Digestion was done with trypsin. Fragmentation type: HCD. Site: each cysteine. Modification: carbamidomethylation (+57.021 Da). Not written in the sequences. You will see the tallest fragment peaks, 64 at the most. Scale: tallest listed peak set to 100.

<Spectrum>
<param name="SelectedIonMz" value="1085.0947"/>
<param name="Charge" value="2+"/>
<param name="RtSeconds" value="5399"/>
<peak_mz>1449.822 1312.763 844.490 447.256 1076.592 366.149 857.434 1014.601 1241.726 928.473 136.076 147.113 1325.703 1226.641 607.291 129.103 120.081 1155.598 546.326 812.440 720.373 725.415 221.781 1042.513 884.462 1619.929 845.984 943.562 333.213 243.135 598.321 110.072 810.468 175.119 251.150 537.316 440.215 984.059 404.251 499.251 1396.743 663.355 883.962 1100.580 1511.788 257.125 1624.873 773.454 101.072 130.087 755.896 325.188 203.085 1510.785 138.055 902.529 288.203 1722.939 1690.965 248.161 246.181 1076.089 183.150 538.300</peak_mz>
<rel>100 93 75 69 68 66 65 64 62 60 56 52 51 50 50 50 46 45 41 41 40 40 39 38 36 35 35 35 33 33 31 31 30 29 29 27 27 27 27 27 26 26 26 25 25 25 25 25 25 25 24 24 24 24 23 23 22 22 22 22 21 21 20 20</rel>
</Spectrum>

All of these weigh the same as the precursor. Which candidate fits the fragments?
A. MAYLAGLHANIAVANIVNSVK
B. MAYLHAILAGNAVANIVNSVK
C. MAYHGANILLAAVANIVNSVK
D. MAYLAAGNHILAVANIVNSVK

Candidate A. Matched b and y ions stand at 35 for A, 24 for B, 22 for C and 27 for D.

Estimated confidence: confident
Interpreted peaks: imm(H) (110.072) | y1-H2O (129.103) | y1-NH3 (130.087) | imm(Y) (136.076) | y1 (147.113) | b2 (203.085) | y2 (246.181) | internal LH (251.150) | y3 (333.213) | b3 (366.149) | y4 (447.256) | y5 (546.326) | b6 (607.291) | b13++ (663.355) | b7 (720.373) | y14++ (725.415) | b15++ (755.896) | y7 (773.454) | y16++ (810.468) | b16++ (812.440) | y8 (844.490) | y17++ (845.984) | b8 (857.434) | y18++ (902.529) | b9 (928.473) | y9 (943.562) | y19++ (984.059) | y10 (1014.601) | b10 (1042.513) | precursor-H2O++ (1076.089) | precursor-NH3++ (1076.592) | b11 (1155.598) | b12 (1226.641) | y12 (1241.726) | y13 (1312.763) | b13 (1325.703) | b14 (1396.743) | y14 (1449.822) | b15 (1510.785) | b15 M+1 (1511.788) | y16 (1619.929) | y17 (1690.965) | b17 (1722.939)